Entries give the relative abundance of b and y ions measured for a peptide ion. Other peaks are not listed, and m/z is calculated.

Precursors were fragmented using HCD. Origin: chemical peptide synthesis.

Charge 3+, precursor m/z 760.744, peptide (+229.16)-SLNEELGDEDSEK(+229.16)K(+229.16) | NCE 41
> 317.202/1.00 "b_1"
> 367.270/0.22 "y_2^2"
> 376.276/0.60 "y_1"
> 430.286/0.47 "b_2"
> 431.792/0.07 "y_3^2"
> 475.308/0.79 "y_4^2"
> 532.821/0.11 "y_5^2"
> 544.329/0.56 "b_3"
> 597.343/0.31 "y_6^2"
> 654.856/0.05 "y_7^2"
> 673.372/0.67 "b_4"
> 683.367/0.11 "y_8^2"
> 733.534/0.15 "y_2"
> 739.909/0.11 "y_9^2"
> 802.414/0.82 "b_5"
> 804.430/0.07 "y_10^2"
> 862.576/0.04 "y_3"
> 868.951/0.03 "y_11^2"
> 915.498/0.18 "b_6"
> 925.973/0.05 "y_12^2"
> 949.608/0.17 "y_4"
> 952.978/0.03 "b_13^2"
> 972.520/0.08 "b_7"
> 982.515/0.03 "y_13^2"
> 1064.635/0.08 "y_5"
> 1087.547/0.27 "b_8"
> 1193.678/0.06 "y_6"
> 1216.589/0.04 "b_9"
> 1308.705/0.04 "y_7"
> 1331.616/0.16 "b_10"
> 1365.726/0.13 "y_8"
> 1418.648/0.02 "b_11"
> 1478.810/0.06 "y_9"
> 1547.691/0.03 "b_12"
> 1607.853/0.02 "y_10"

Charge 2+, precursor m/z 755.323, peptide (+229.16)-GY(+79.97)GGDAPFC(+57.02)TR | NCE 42
> 175.119/1.00 "y_1"
> 276.167/0.17 "y_2"
> 287.192/0.20 "b_1"
> 436.197/0.08 "y_3"
> 530.221/0.08 "b_2"
> 583.266/0.03 "y_4"
> 587.243/0.07 "b_3"
> 644.264/0.08 "b_4"
> 680.318/0.29 "y_5"
> 751.356/0.88 "y_6"
> 759.291/1.00 "b_5"
> 830.328/0.39 "b_6"
> 927.381/0.03 "b_7"
> 980.425/0.04 "y_9"
> 1074.449/0.03 "b_8"
> 1335.528/0.03 "b_10"

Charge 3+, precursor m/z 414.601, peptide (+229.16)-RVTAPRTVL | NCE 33
> 132.102/0.74 "y_1"
> 193.639/0.60 "b_1^2"
> 231.170/0.13 "y_2"
> 243.174/0.09 "b_2^2"
> 293.190/0.15 "y_5^2"
> 293.697/0.17 "b_3^2"
> 329.216/0.55 "b_4^2"
> 377.742/0.09 "b_5^2"
> 455.793/0.06 "b_6^2"
> 506.317/0.04 "b_7^2"
> 555.851/0.04 "b_8^2"
> 585.372/1.00 "y_5"
> 586.387/0.32 "b_3"
> 656.409/0.26 "y_6"
> 657.424/0.13 "b_4"
> 757.457/0.19 "y_7"
> 856.525/0.11 "y_8"

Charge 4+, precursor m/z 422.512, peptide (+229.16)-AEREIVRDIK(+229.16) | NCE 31
> 293.679/0.26 "b_3^2"
> 301.207/0.13 "b_1"
> 358.200/0.17 "b_4^2"
> 361.887/0.17 "b_7^3"
> 376.276/1.00 "y_1"
> 380.748/0.09 "y_4^2"
> 400.230/0.74 "b_8^3"
> 414.742/0.22 "b_5^2"
> 419.933/0.43 "y_8^3"
> 430.282/0.39 "y_5^2"
> 464.277/0.13 "b_6^2"
> 486.824/0.39 "y_6^2"
> 489.360/0.30 "y_2"
> 542.327/0.17 "b_7^2"
> 551.345/0.48 "y_7^2"
> 599.841/0.09 "b_8^2"
> 604.387/0.13 "y_3"

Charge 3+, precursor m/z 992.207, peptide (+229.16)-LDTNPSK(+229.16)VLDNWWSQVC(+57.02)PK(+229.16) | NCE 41
> 343.254/0.20 "b_1"
> 376.276/0.33 "y_1"
> 458.281/0.42 "b_2"
> 473.328/1.00 "y_2"
> 559.329/0.12 "b_3"
> 607.861/0.31 "b_7^2"
> 633.359/0.39 "y_3"
> 657.395/0.16 "b_8^2"
> 673.372/0.30 "b_4"
> 713.937/0.10 "b_9^2"
> 732.428/0.12 "y_4"
> 770.425/0.03 "b_5"
> 771.451/0.41 "b_10^2"
> 828.472/0.24 "b_11^2"
> 857.457/0.05 "b_6"
> 860.486/0.04 "y_5"
> 921.512/0.07 "b_12^2"
> 947.518/0.11 "y_6"
> 1122.097/0.03 "b_15^2"
> 1133.598/0.05 "y_7"
> 1214.714/0.03 "b_7"

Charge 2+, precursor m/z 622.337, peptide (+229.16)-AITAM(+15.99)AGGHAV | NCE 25
> 301.207/0.02 "b_1"
> 326.182/0.09 "y_3"
> 383.204/0.03 "y_4"
> 414.291/0.03 "b_2"
> 440.225/0.04 "y_5"
> 511.262/0.03 "y_6"
> 515.339/0.02 "b_3"
> 528.279/1.00 "b_9^2"
> 563.797/0.96 "b_10^2"
> 586.376/0.02 "b_4"
> 658.298/0.01 "y_7"
> 729.335/0.01 "y_8"
> 733.412/0.03 "b_5"
> 804.449/0.03 "b_6"
> 830.383/0.02 "y_9"
> 861.470/0.03 "b_7"
> 918.492/0.10 "b_8"

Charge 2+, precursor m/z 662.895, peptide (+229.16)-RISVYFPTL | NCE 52
> 132.102/0.25 "y_1"
> 233.150/0.87 "y_2"
> 330.202/0.20 "y_3"
> 343.232/0.24 "b_4^2"
> 386.271/1.00 "b_1"
> 424.763/0.17 "b_5^2"
> 499.355/0.13 "b_2"
> 586.387/0.67 "b_3"
> 685.456/0.50 "b_4"
> 848.519/0.14 "b_5"

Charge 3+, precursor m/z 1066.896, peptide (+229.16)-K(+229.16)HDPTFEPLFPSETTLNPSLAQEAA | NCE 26
> 161.092/0.03 "y_2"
> 290.135/0.05 "y_3"
> 418.193/0.10 "y_4"
> 420.261/0.15 "b_3^2"
> 489.230/0.08 "y_5"
> 519.311/0.02 "b_5^2"
> 587.428/0.01 "b_1"
> 592.845/0.05 "b_6^2"
> 602.314/0.03 "y_6"
> 657.366/0.34 "b_7^2"
> 689.346/0.01 "y_7"
> 705.893/0.04 "b_8^2"
> 724.487/0.01 "b_2"
> 762.435/0.36 "b_9^2"
> 786.399/0.38 "y_8"
> 835.969/1.00 "b_10^2"
> 839.514/0.18 "b_3"
> 884.495/0.02 "b_11^2"
> 900.442/0.08 "y_9"
> 928.011/0.01 "b_12^2"
> 992.533/0.11 "b_13^2"
> 1013.526/0.19 "y_10"
> 1043.057/0.08 "b_14^2"
> 1093.580/0.12 "b_15^2"
> 1150.122/0.31 "b_16^2"
> 1184.683/0.03 "b_6"
> 1207.144/0.87 "b_17^2"
> 1299.186/0.04 "b_19^2"
> 1313.725/0.06 "b_7"
> 1355.728/0.05 "b_20^2"
> 1391.247/0.06 "b_21^2"
> 1455.276/0.01 "b_22^2"
> 1523.862/0.01 "b_9"
> 1528.749/0.03 "y_15"
> 1670.931/0.03 "b_10"